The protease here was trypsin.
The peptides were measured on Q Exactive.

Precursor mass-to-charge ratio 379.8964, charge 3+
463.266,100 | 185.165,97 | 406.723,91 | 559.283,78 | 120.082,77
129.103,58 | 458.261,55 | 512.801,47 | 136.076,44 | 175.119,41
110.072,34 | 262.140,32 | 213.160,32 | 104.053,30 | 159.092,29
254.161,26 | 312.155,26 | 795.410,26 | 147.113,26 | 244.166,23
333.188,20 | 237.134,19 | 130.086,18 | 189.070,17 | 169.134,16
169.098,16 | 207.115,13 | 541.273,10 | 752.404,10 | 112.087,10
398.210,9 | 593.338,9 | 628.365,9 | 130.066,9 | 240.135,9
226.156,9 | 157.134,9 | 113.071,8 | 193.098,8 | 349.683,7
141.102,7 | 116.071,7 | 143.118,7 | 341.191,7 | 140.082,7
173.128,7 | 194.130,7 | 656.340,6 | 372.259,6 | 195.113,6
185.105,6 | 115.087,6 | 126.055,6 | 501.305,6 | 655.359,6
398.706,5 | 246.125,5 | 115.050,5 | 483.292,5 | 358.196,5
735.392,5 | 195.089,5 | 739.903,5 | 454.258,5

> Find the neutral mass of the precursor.
1136.667 Da, i.e. (m/z − 1.00728) × 3.

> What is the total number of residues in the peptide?
Number of residues: 10.

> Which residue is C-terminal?
That is arginine (R).

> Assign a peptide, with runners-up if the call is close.
IVIPRPEASR (confidence 99%)

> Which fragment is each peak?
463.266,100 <y8^2+> | 185.165,97 <a2> | 406.723,91 <y7^2+> | 559.283,78 <y5> | 120.082,77 <?>
129.103,58 <?> | 458.261,55 <?> | 512.801,47 <y9^2+> | 136.076,44 <?> | 175.119,41 <y1>
110.072,34 <?> | 262.140,32 <?> | 213.160,32 <b2> | 104.053,30 <?> | 159.092,29 <?>
254.161,26 <internal-PR> | 312.155,26 <?> | 795.410,26 <y7-NH3> | 147.113,26 <?> | 244.166,23 <?>
333.188,20 <y3> | 237.134,19 <?> | 130.086,18 <?> | 189.070,17 <?> | 169.134,16 <?>
169.098,16 <?> | 207.115,13 <?> | 541.273,10 <y5-H2O> | 752.404,10 <?> | 112.087,10 <imm R-NH3>
398.210,9 <y7-NH3^2+> | 593.338,9 <?> | 628.365,9 <?> | 130.066,9 <?> | 240.135,9 <?>
226.156,9 <?> | 157.134,9 <?> | 113.071,8 <?> | 193.098,8 <?> | 349.683,7 <y6-NH3^2+>
141.102,7 <?> | 116.071,7 <?> | 143.118,7 <?> | 341.191,7 <?> | 140.082,7 <?>
173.128,7 <?> | 194.130,7 <?> | 656.340,6 <?> | 372.259,6 <?> | 195.113,6 <?>
185.105,6 <?> | 115.087,6 <?> | 126.055,6 <?> | 501.305,6 <?> | 655.359,6 <?>
398.706,5 <?> | 246.125,5 <?> | 115.050,5 <?> | 483.292,5 <?> | 358.196,5 <y6^2+>
735.392,5 <?> | 195.089,5 <?> | 739.903,5 <?> | 454.258,5 <y8-H2O^2+>

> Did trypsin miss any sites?
Zero missed sites.

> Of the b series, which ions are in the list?
b2.

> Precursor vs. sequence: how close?
Against the calculated m/z of 379.8961, the error is +0.7 ppm.